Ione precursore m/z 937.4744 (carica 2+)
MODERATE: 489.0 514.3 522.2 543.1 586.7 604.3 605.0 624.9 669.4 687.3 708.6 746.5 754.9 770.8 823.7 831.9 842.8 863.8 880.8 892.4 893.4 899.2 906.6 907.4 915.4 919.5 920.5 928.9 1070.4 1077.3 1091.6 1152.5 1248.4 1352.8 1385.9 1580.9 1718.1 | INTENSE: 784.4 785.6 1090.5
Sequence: HRLDFDGAVASSEATAAR - probable
Modified residues: none
Formula: C78H124N26O28
Theoretical neutral mass: 1872.9078 Da
Precursor error: +14.1 ppm
Bonds covered: 6 of 17
Neutral mass: 1872.934 Da
Residues whose order the peaks leave open: H1-R2, L3-D4, G7-V9, A10-E13, A14-R18
Fragment matches:
522.2: b4
669.4: b5
784.4: b6
785.6: b6 isotope
823.7: b7-H2O
863.8: y9
928.9: prec-H2O++
1090.5: y12
1091.6: y12 isotope
1152.5: b11-NH3
1352.8: y14
1385.9: b13
1580.9: y16

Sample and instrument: The sample: organism: Azotobacter chroococcum; strain: NCIMB 8003; material: cells. The digestion used trypsin. Acquisition details: instrument Orbitrap Fusion, fragmentation CID. The fragment scans are low resolution (about ±0.5 m/z).